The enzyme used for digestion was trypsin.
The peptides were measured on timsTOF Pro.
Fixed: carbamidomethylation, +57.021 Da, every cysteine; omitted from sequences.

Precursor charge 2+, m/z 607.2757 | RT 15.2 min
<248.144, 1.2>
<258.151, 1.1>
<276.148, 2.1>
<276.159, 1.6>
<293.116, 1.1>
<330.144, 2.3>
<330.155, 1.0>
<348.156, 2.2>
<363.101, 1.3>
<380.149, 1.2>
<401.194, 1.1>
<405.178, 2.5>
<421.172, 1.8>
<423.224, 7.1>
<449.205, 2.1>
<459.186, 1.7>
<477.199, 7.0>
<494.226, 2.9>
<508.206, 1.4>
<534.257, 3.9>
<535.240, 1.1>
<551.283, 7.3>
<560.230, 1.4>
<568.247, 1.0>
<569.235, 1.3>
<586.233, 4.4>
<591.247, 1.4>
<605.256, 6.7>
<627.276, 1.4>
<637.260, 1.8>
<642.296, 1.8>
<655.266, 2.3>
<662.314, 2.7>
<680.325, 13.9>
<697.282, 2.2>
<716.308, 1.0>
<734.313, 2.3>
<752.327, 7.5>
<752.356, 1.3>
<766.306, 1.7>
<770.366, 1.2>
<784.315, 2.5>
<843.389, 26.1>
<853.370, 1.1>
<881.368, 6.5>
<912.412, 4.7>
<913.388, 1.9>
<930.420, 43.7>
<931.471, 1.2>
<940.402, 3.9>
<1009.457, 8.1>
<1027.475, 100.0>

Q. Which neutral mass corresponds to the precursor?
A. 1212.537 Da = 2 × (m/z − 1.00728).

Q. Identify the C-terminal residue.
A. That is lysine (K).

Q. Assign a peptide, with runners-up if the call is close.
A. GEPSYEQFEK [0.99]

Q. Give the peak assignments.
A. [(1027.475, "y8"), (930.420, "y7"), (843.389, "y6"), (680.325, "y5"), (1009.457, "y8-H2O"), (752.327, "internal PSYEQF"), (551.283, "y4"), (423.224, "y3"), (477.199, "internal EPSY"), (605.256, "internal PSYEQ"), (912.412, "y7-H2O"), (534.257, "y4-NH3"), (662.314, "y5-H2O"), (405.178, "internal EQF"), (330.144, "internal PSY-H2O"), (348.156, "internal PSY"), (913.388, "y7-NH3"), (421.172, "internal YEQ"), (508.206, "internal SYEQ"), (380.149, "internal SYE")]